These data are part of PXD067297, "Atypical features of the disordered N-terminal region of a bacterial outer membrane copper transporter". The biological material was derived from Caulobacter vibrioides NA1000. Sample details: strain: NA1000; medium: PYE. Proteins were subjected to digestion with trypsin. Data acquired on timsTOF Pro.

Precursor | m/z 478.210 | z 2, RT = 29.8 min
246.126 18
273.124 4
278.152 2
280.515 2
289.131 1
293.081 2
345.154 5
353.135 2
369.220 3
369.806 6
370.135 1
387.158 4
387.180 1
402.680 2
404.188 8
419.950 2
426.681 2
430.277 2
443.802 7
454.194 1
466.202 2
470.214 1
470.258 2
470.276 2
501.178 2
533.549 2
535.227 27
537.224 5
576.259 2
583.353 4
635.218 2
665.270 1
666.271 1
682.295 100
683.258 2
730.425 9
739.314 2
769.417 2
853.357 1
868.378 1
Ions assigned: 404.19: y3 +NDR, 535.23: y4 +M, 682.30: y5 +F, 868.38: y6 +W, 666.27: b5, 387.16: y3-17, 665.27: y5-17, 246.13: a2
Top hit: SWFMNDR
Reliability: 99%
Also possible: none
Chemical formula: C42H58N12O12S
Calculated mass: 954.4018 Da
Explained intensity: 66%
Backbone bonds with an ion: 5 of 6
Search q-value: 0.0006
Protein: TonB-dependent receptor (CCNA_02895, A0A0H3CBQ7)
Position in protein: 1057-1063
Organism: Caulobacter vibrioides
Order taken from the database: D6-R7